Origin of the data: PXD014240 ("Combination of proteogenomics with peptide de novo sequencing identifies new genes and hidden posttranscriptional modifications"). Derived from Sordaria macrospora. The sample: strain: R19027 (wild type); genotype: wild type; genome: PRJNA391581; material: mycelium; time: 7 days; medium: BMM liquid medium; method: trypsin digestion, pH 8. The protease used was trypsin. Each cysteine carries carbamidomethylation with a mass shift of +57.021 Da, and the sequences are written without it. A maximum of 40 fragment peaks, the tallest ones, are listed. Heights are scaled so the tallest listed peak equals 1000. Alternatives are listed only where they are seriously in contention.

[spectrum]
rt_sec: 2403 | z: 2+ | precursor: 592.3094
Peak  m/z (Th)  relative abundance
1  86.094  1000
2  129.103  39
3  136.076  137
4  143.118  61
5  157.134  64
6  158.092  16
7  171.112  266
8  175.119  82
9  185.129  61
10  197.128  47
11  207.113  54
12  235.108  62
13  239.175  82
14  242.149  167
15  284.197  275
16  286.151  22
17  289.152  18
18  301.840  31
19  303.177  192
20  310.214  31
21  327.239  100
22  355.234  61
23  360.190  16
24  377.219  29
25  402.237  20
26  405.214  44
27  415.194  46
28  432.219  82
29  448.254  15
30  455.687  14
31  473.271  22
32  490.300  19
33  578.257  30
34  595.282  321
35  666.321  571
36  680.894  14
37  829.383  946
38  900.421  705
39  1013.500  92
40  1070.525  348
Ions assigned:
175.12  y1 +R
303.18  y2 +Q
432.22  y3 +E
595.28  y4 +Y
666.32  y5 +A
829.38  y6 +Y
415.19  y6 2+
900.42  y7 +A
1013.50  y8 +L
1070.53  y9 +G
171.11  b2 +IG
284.20  b3 +L
355.23  b4 +A
158.09  y1-NH3
286.15  y2-NH3
578.26  y4-NH3
143.12  a2
327.24  a4
157.13  internal LA-CO
185.13  internal LA
207.11  internal AY-CO
235.11  internal AY
242.15  internal GLA
405.21  internal GLAY
86.09  Imm-L/I
136.08  Imm-Y
Sequences that fit:
* IGLAYAYEQR	99%
Elemental formula: C54H82N14O16 | Calculated mass: 1182.6033 Da | Precursor mass error: +0.8 ppm | Intensity explained: 94% | Cleavages seen: 9 of 9 | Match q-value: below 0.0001 | Measured neutral mass: 1182.604 Da | Cleavage: one end was not made by the enzyme